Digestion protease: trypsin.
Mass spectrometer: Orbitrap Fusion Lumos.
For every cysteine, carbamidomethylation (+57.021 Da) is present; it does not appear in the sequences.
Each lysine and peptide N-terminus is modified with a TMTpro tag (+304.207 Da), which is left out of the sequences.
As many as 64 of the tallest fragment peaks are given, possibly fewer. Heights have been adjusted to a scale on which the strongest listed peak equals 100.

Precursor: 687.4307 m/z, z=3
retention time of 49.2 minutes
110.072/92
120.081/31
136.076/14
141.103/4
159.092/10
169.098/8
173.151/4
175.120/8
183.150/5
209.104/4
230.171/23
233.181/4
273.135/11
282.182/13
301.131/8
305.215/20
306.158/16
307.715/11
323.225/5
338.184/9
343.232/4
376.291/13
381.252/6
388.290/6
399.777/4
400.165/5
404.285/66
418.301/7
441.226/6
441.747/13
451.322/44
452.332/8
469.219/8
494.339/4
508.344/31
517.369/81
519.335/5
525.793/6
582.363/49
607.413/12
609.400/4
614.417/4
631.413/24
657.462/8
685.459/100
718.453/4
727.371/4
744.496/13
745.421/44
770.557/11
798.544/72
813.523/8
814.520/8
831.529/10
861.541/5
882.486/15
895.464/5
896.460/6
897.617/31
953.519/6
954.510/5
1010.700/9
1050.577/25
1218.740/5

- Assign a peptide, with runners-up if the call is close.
  VLPALVIPAHYMK
Match confidence: 99%

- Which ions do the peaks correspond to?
  b4: 685.459
Imm-H: 110.072
b2: 517.369
b5: 798.544
b1: 404.285
y2: 582.363
y3: 745.421
y1: 451.322
b6: 897.617
y6: 1050.577
intact tag: 305.215
int(PAH): 306.158
y4: 882.486
Imm-Y: 136.076
a1: 376.291
int(LPA): 282.182
y4(2+): 441.747
int(HY-CO): 273.135
b7: 1010.700
int(HY): 301.131
a4: 657.462
int(PAHY): 469.219
int(PA): 169.098
y5: 953.519
int(PALV): 381.252
y6(2+): 525.793
int(PALVI): 494.339
b3: 614.417
int(PA-CO): 141.103
int(AH): 209.104